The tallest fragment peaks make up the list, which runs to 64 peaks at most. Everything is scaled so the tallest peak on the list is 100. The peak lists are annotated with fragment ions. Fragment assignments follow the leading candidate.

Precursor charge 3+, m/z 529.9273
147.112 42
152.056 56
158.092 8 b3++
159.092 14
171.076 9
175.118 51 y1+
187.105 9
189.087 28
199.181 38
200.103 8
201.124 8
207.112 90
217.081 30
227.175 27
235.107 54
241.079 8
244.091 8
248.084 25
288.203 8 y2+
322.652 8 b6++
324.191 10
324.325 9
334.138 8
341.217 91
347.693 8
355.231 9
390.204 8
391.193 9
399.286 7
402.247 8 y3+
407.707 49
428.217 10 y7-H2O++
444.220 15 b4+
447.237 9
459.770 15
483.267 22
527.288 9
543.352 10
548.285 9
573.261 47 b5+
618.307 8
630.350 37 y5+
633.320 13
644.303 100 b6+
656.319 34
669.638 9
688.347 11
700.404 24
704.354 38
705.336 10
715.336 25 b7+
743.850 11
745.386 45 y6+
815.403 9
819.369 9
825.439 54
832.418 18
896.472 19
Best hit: RSAEEAAQDVENLR
ID confidence: very strong, 99%
Other possibilities: -
Mods: none; Molecular formula: C63H106N22O26; Theoretical neutral mass: 1586.7649 Da; Bond coverage: 10 of 13; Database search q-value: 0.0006; From protein: Nuclear anchorage protein 1 (anc-1, Q9N4M4); Organism: Caenorhabditis elegans; Order not shown by the fragments: R1-A3, V10-E11

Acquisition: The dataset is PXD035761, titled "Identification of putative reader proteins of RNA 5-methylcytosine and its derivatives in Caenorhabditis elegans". Sample species: Caenorhabditis elegans. Recorded for this sample: material: whole worm lysate, RNA bait pulldown; time: gravid adult; medium: NGM plates with E. coli HB101. The peptides come from proteins digested with trypsin. Which instrument? Q Exactive. Charge deconvolution was applied to those fragments whose charge was readable.